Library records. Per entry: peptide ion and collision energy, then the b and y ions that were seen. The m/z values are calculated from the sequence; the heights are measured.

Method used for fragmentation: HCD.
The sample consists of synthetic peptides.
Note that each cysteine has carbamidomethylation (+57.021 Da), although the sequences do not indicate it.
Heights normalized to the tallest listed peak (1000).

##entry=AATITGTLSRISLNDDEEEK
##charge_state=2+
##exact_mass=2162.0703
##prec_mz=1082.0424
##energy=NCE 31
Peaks
143.081: 170 [b(2)]; 147.113: 510 [y(1)]; 244.129: 1000 [b(3)]; 276.155: 940 [y(2)]; 357.213: 150 [b(4)]; 405.198: 420 [y(3)];
458.261: 200 [b(5)]; 515.282: 60 [b(6)]; 534.241: 680 [y(4)]; 616.330: 90 [b(7)]; 649.268: 750 [y(5)]; 729.414: 80 [b(8)];
764.294: 230 [y(6)]; 816.446: 50 [b(9)]; 824.905: 40 [y(14)++]; 853.416: 210 [y(15)++]; 878.337: 340 [y(7)]; 903.939: 320 [y(16)++];
960.481: 180 [y(17)++]; 972.547: 280 [b(10)]; 991.421: 200 [y(8)]; 1008.990: 50 [b(19)++]; 1011.005: 280 [y(18)++]; 1046.524: 110 [y(19)++];
1078.453: 340 [y(9)]; 1085.631: 320 [b(11)]; 1172.663: 310 [b(12)]; 1191.538: 130 [y(10)]; 1285.747: 300 [b(13)]; 1399.790: 180 [b(14)];
1434.671: 220 [y(12)]; 1514.817: 460 [b(15)]; 1547.755: 110 [y(13)]; 1629.844: 450 [b(16)]; 1648.802: 70 [y(14)]; 1705.824: 250 [y(15)];
1758.887: 210 [b(17)]; 1806.872: 330 [y(16)]; 1887.929: 260 [b(18)]; 1919.956: 40 [y(17)]

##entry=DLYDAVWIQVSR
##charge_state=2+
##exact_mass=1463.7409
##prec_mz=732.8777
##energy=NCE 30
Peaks
175.119: 160 [y(1)]; 229.118: 260 [b(2)]; 262.151: 100 [y(2)]; 361.219: 90 [y(3)]; 392.182: 70 [b(3)]; 489.278: 230 [y(4)];
507.209: 70 [b(4)]; 578.246: 170 [b(5)]; 602.362: 270 [y(5)]; 677.314: 90 [b(6)]; 788.441: 1000 [y(6)]; 863.393: 30 [b(7)];
887.510: 410 [y(7)]; 958.547: 290 [y(8)]; 1073.574: 400 [y(9)]; 1236.637: 210 [y(10)]

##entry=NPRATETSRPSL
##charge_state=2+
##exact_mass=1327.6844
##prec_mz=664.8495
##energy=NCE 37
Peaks
212.103: 120 [b(2)]; 219.134: 190 [y(2)]; 316.187: 780 [y(3)]; 368.204: 170 [b(3)]; 472.288: 80 [y(4)]; 507.260: 1000 [b(9)++];
559.302: 410 [y(10)++]; 599.302: 620 [b(11)++]; 607.828: 370 [y(11)++]; 660.367: 540 [y(6)]; 669.331: 500 [b(6)]; 770.379: 150 [b(7)];
789.410: 280 [y(7)]; 857.411: 210 [b(8)]; 890.458: 510 [y(8)]; 961.495: 990 [y(9)]

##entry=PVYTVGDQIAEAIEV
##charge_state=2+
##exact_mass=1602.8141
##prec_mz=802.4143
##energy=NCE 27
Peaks
118.086: 96 [y(1)]; 197.128: 164 [b(2)]; 247.129: 342 [y(2)]; 360.213: 137 [y(3)]; 560.308: 301 [b(5)]; 732.356: 151 [b(7)];
860.415: 342 [b(8)]; 973.499: 698 [b(9)]; 1044.536: 356 [b(10)]; 1173.579: 480 [b(11)]; 1244.637: 1000 [y(12)]; 1357.700: 151 [b(13)]

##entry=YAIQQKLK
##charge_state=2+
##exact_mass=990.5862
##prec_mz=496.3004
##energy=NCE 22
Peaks
147.113: 310 [y(1)]; 235.108: 810 [b(2)]; 260.197: 170 [y(2)]; 348.192: 210 [b(3)]; 366.706: 30 [b(6)++]; 379.250: 1000 [y(6)++];
388.292: 70 [y(3)]; 414.769: 540 [y(7)++]; 476.250: 80 [b(4)]; 516.350: 230 [y(4)]; 604.309: 80 [b(5)]; 644.409: 670 [y(5)];
732.404: 110 [b(6)]; 757.493: 820 [y(6)]; 828.530: 230 [y(7)]; 845.488: 380 [b(7)]

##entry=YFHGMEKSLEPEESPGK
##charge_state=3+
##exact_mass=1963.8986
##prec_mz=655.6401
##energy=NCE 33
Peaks
147.113: 100 [y(1)]; 204.134: 110 [y(2)]; 301.187: 590 [y(3)]; 311.139: 40 [b(2)]; 372.182: 390 [y(7)++]; 388.219: 260 [y(4)];
447.202: 10 [b(7)++]; 448.198: 270 [b(3)]; 490.718: 50 [b(8)++]; 505.219: 70 [b(4)]; 517.262: 140 [y(5)]; 600.809: 10 [y(11)++];
611.782: 40 [b(10)++]; 636.260: 70 [b(5)]; 646.304: 150 [y(6)]; 665.330: 10 [y(12)++]; 730.851: 10 [y(13)++]; 743.357: 1000 [y(7)];
759.361: 140 [y(14)++]; 765.302: 170 [b(6)]; 827.891: 150 [y(15)++]; 872.400: 150 [y(8)]; 893.397: 70 [b(7)]; 901.425: 30 [y(16)++];
980.429: 40 [b(8)]; 985.484: 70 [y(9)]; 1072.516: 100 [y(10)]; 1093.514: 30 [b(9)]; 1200.611: 10 [y(11)]; 1222.556: 80 [b(10)]

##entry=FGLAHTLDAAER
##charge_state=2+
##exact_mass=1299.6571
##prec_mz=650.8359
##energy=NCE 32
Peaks
175.119: 260 [y(1)]; 205.097: 170 [b(2)]; 304.162: 30 [y(2)]; 318.181: 320 [b(3)]; 375.199: 40 [y(3)]; 389.218: 50 [b(4)];
446.236: 480 [y(4)]; 456.730: 530 [y(8)++]; 492.249: 220 [y(9)++]; 526.277: 180 [b(5)]; 548.791: 120 [y(10)++]; 561.263: 190 [y(5)];
577.302: 230 [y(11)++]; 627.325: 90 [b(6)]; 674.347: 410 [y(6)]; 740.409: 20 [b(7)]; 775.394: 1000 [y(7)]; 855.436: 70 [b(8)];
912.453: 640 [y(8)]; 926.473: 30 [b(9)]; 983.490: 250 [y(9)]; 997.510: 30 [b(10)]; 1096.575: 30 [y(10)]; 1126.553: 30 [b(11)];
1153.596: 20 [y(11)]

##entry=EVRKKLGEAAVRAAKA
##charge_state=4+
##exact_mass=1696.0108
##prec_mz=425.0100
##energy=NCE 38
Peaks
218.150: 380 [y(2)]; 289.187: 141 [y(3)]; 321.208: 563 [b(5)++]; 343.719: 155 [y(7)++]; 377.750: 451 [b(6)++]; 379.238: 282 [y(8)++];
385.219: 394 [b(3)]; 406.261: 338 [b(7)++]; 443.759: 155 [y(9)++]; 446.605: 578 [b(12)+++]; 470.284: 408 [b(13)+++]; 470.782: 253 [b(8)++];
472.270: 634 [y(10)++]; 490.307: 169 [y(14)+++]; 493.963: 803 [b(14)+++]; 506.301: 310 [b(9)++]; 513.314: 591 [b(4)]; 516.325: 197 [y(5)];
528.812: 141 [y(11)++]; 536.662: 253 [b(15)+++]; 541.819: 239 [b(10)++]; 591.354: 183 [b(11)++]; 615.394: 718 [y(6)]; 641.409: 690 [b(5)];
669.404: 507 [b(12)++]; 686.431: 1000 [y(7)]; 740.441: 211 [b(14)++]; 757.468: 690 [y(8)]; 943.532: 324 [y(10)]

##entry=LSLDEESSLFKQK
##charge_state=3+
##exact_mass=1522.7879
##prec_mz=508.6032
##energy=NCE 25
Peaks
147.113: 20 [y(1)]; 201.123: 180 [b(2)]; 275.171: 20 [y(2)]; 403.266: 20 [y(3)]; 419.245: 20 [y(7)++]; 429.234: 10 [b(4)];
483.766: 20 [y(8)++]; 548.288: 100 [y(9)++]; 550.335: 30 [y(4)]; 605.801: 320 [y(10)++]; 662.343: 830 [y(11)++]; 705.859: 1000 [y(12)++];
750.451: 20 [y(6)]; 837.483: 40 [y(7)]; 966.525: 30 [y(8)]; 1210.595: 20 [y(10)]

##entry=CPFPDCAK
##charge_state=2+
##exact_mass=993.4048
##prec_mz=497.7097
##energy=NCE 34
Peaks
147.113: 90 [y(1)]; 218.150: 40 [y(2)]; 258.091: 70 [b(2)]; 295.634: 110 [y(5)++]; 369.168: 40 [y(6)++]; 378.181: 220 [y(3)];
405.159: 280 [b(3)]; 417.694: 60 [y(7)++]; 493.208: 120 [y(4)]; 590.260: 1000 [y(5)]; 617.239: 30 [b(5)]; 737.329: 320 [y(6)];
834.381: 100 [y(7)]